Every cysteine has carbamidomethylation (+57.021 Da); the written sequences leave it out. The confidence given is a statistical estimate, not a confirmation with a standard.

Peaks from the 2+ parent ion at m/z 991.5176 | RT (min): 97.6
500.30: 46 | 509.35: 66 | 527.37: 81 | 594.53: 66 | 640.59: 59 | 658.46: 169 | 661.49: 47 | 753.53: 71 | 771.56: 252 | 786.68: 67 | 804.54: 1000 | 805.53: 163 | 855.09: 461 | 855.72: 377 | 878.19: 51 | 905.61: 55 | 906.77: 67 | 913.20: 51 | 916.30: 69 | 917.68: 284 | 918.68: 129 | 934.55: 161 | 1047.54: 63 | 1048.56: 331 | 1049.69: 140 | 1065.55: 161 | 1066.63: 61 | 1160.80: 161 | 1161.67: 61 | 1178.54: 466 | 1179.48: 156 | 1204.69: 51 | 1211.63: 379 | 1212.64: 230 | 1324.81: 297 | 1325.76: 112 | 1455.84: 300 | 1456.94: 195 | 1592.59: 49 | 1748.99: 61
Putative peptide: GTDPGVMIYMLPLGFGVSK
Est. probability: 0.99
Modified residues: none; Monoisotopic mass: 1981.0053 Da; Precursor mass error: +7.7 ppm; Share of listed intensity explained: 89%; Bond coverage: 9 of 18; Source protein: Alpha-L-arabinofuranosidase B arabinose-binding domain-containing protein (PHAVU_011G057800g, V7AEM7); Protein positions: 441-459; Residues whose order the peaks leave open: G1-D3, P4-V6, P12-L13, G14-V17, S18-K19
Ion assignments:
- y6, 594.53
- y8 +PL, 804.54
- y9 +L, 917.68
- y10 +M, 1048.56
- y11 +Y, 1211.63
- y12 +I, 1324.81
- y13 +M, 1455.84
- y16 2+ +PGV, 855.09
- b6, 527.37
- b7 +M, 658.46
- b8 +I, 771.56
- b9 +Y, 934.55
- b10 +M, 1065.55
- b11 +L, 1178.54
- b17, 1748.99
- y8-H2O, 786.68
- b6-H2O, 509.35
- b7-H2O, 640.59
- b8-H2O, 753.53
- b9-H2O, 916.30
- b10-H2O, 1047.54
- b11-H2O, 1160.80
- y8 isotope, 805.53
- y9 isotope, 918.68
- y10 isotope, 1049.69
- b10 isotope, 1066.63
- b11-H2O isotope, 1161.67
- b11 isotope, 1179.48
- y11 isotope, 1212.64
- y12 isotope, 1325.76
- y13 isotope, 1456.94

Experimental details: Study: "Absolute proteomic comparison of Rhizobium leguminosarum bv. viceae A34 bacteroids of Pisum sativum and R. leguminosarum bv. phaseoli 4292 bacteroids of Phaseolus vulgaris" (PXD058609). Bacteroids purified from nodules, proteins acetone-precipitated, reduced, alkylated, digested with trypsin/Lys-C, spiked with Hi3 Phos B standard; nanoACQUITY UPLC 100 min gradient, LTQ-Orbitrap. Proteolysis was carried out with trypsin. Tandem mass spectra were obtained on LTQ Orbitrap by means of CID fragmentation. Expect fragment mass errors of up to 0.5 m/z.